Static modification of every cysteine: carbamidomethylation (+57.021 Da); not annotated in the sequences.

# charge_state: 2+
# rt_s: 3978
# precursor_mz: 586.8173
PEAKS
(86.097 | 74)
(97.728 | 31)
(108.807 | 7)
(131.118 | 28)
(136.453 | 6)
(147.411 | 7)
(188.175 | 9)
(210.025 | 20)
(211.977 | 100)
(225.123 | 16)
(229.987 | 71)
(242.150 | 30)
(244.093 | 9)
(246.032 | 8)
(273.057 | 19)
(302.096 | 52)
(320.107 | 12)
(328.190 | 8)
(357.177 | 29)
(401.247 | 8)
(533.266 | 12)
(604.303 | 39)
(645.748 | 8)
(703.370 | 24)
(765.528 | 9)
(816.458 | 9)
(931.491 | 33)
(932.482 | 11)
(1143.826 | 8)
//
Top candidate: LQDLVAGATER
Confidence in the match: 99%
Next best: -
Modified residues: none | Cleavages seen: 5 of 10 | From protein: Small ribosomal subunit protein bS18c (CHLRE_09g388282v5, A0A2K3DDW6) | Residues: 70-80
Fragment assignments:
86.097 → immonium L/I
225.123 → b2-NH3
242.150 → b2
357.177 → b3
533.266 → y5
604.303 → y6
703.370 → y7
816.458 → y8
931.491 → y9

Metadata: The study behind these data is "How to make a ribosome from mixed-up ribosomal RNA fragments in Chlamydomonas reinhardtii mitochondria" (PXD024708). The biological source of the sample is Chlamydomonas reinhardtii. The proteins underwent trypsin digestion. Acquisition instrument: Q Exactive.